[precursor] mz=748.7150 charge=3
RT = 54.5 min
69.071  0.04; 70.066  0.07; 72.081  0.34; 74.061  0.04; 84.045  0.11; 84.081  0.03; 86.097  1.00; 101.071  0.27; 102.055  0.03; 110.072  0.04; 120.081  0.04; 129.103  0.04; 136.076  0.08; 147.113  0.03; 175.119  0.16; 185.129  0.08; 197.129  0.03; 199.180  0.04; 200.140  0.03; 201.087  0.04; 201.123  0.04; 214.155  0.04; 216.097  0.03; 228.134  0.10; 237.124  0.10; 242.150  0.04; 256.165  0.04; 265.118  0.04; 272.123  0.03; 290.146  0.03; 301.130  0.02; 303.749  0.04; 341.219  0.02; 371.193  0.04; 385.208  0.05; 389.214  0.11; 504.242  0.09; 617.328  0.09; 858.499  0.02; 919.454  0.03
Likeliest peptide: TYENHQVVQLISSQLDVDR
Confidence in the match: 0.90
Not ruled out: n/a
Modified residues: none; Explained intensity: 81%; Bonds covered: 7 of 18; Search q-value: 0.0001; Order not fixed by the main ion series: T1-Y2, E3-I11, S12-Q14
Ions assigned:
ion	m/z
y1	175.119
y2	290.146
y3	389.214
y4	504.242
y5	617.328
y8	919.454
b2	265.118
a1	74.061
a2	237.124
internal QV-CO	200.140
internal IS	201.123
internal QL-CO	214.155
internal SQ	216.097
internal QV	228.134
internal QL	242.150
internal VQL	341.219
imm V	72.081
imm E-H2O	84.045
imm L/I	86.097
imm Q	101.071
imm E	102.055
imm H	110.072
imm Y	136.076

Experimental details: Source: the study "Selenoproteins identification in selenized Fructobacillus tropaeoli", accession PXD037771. The sample derives from Fructobacillus tropaeoli. Sample details: strain: CRL 2034; material: cell-free extract; medium: MRSf; time: 24 h growth; extract: size-exclusion chromatography selenium peak fraction, trypsin digest. The enzyme used for digestion was trypsin. The measurements used Q Exactive HF as the mass spectrometer and HCD for fragmentation.